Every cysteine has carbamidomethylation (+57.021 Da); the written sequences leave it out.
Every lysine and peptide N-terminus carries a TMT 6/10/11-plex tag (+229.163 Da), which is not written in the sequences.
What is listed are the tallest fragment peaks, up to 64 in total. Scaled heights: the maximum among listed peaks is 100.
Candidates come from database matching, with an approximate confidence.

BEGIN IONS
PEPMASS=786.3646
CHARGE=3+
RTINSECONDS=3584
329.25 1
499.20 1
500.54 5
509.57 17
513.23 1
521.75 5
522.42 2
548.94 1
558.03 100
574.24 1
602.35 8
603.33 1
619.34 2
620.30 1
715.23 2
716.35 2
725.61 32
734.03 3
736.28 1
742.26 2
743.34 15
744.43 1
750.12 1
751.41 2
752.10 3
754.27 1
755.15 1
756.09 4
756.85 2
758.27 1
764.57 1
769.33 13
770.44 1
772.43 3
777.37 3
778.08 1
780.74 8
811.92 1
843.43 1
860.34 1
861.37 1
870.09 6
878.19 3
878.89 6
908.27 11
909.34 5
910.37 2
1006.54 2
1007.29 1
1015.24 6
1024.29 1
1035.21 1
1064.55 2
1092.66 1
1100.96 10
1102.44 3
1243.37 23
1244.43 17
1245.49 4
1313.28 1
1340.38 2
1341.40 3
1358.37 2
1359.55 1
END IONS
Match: VSGELQRN(+0.98)GYDCECLGGGR
Certainty: 0.90
Could also be: none
Calculated monoisotopic mass: 2356.0739 Da | Precursor mass error: -0.8 ppm | Bond coverage: 6 of 18 | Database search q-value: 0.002 | Protein: 14 kDa phosphohistidine phosphatase (Phpt1, Q9DAK9) | Position in protein: 59-77 | Neutral mass: 2356.072 Da
Identified fragments: b8^2 = 558.03; b11^2 = 725.61; y11 = 1243.37; y11 13C = 1244.43; y8 = 908.27; b4 = 602.35; y18^2 = 1015.24; y8 13C = 909.34; y15^2 = 878.19; y12-NH3 = 1341.40; y12-H2O = 1340.38; b11-H2O^2 = 716.35; b5 = 715.23; y6 = 619.34; b4 13C = 603.33

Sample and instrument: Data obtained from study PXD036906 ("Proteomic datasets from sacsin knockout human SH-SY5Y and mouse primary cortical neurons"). Sample: Mus musculus. Enzyme: trypsin. MS2 fragmentation method: CID. Low-resolution MS/MS; allow 0.5 m/z on fragment masses.